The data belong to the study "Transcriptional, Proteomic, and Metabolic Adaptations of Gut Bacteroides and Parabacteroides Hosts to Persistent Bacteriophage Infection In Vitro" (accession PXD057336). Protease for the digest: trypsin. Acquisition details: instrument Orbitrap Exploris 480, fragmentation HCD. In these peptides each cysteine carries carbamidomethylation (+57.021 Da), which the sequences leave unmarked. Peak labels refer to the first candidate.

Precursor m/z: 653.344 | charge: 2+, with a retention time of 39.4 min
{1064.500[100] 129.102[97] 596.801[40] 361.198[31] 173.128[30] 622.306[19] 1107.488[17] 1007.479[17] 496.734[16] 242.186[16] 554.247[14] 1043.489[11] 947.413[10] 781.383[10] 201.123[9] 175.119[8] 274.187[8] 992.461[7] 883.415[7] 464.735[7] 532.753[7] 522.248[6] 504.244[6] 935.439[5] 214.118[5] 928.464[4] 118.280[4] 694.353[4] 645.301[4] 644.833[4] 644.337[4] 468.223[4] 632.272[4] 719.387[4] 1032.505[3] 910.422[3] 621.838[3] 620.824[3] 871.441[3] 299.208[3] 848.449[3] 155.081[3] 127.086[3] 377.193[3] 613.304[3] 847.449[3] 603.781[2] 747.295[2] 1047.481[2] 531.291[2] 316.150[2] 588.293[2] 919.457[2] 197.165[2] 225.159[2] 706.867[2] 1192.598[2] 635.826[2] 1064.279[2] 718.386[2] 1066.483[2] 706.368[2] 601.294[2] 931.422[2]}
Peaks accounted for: [(175.119, "y1"), (274.187, "y2"), (531.291, "y4"), (694.353, "y5"), (781.383, "y6"), (910.422, "y7"), (1007.479, "y8"), (504.244, "y8^2"), (1064.500, "y9"), (532.753, "y9^2"), (1192.598, "y10"), (596.801, "y10^2"), (242.186, "b2"), (299.208, "b3"), (1032.505, "b9"), (1047.481, "y9-17"), (588.293, "y10-17^2"), (225.159, "b2-17"), (644.337, "prec-18^2"), (644.833, "prec-17^2")]
Likeliest peptide: IKGPESYQEVR (0.99)
Mods: none | Calculated monoisotopic mass: 1304.6725 Da | Matched intensity: 40% | Backbone bonds with an ion: 9 of 10 | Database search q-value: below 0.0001 | Observed mass: 1304.673 Da | Residues whose order the peaks leave open: Q8-E9